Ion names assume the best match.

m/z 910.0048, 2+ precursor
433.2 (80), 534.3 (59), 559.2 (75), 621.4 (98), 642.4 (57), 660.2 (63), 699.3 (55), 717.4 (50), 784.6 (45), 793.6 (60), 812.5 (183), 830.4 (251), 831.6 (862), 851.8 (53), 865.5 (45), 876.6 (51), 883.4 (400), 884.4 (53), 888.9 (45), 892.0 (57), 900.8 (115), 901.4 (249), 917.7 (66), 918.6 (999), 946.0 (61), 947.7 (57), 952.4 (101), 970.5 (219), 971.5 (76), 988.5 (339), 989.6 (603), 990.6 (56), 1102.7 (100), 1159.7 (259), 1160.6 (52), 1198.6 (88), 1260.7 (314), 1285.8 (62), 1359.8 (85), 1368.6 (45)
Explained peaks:
| m/z | ion |
|---|---|
| 433.2 | y2+ |
| 534.3 | y3+ |
| 559.2 | b6+ |
| 621.4 | y4+ |
| 642.4 | b7-H2O+ |
| 660.2 | b7+ |
| 699.3 | b8-H2O+ |
| 812.5 | b9-H2O+ |
| 830.4 | b9+ |
| 831.6 | y6+ |
| 883.4 | b10-H2O+ |
| 884.4 | b10-H2O+ isotope |
| 900.8 | p-H2O++ |
| 918.6 | y7+ |
| 970.5 | b11-H2O+ |
| 988.5 | b11+ |
| 989.6 | y8+ |
| 990.6 | y8+ isotope |
| 1102.7 | y9+ |
| 1159.7 | y10+ |
| 1160.6 | y10+ isotope |
| 1198.6 | b13+ |
| 1260.7 | y11+ |
| 1285.8 | b14+ |
| 1359.8 | y12+ |
| 1368.6 | b15-H2O+ |
Sequences that fit: {"TADTAVTGLASPLSTGK[+229.1629]": "99%"}
Mods: a TMT 6/10/11-plex tag on K17
Monoisotopic mass: 1817.9937 Da
Protein match: Collagen alpha-1(XV) chain (COL15A1, P39059)
Neutral mass: 1817.995 Da

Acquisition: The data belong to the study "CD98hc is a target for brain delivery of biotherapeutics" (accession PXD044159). Source organism: Homo sapiens. Digestion of the proteins employed trypsin. Instrument: Orbitrap Fusion; fragmentation: CID. Expect fragment mass errors of up to 0.5 m/z.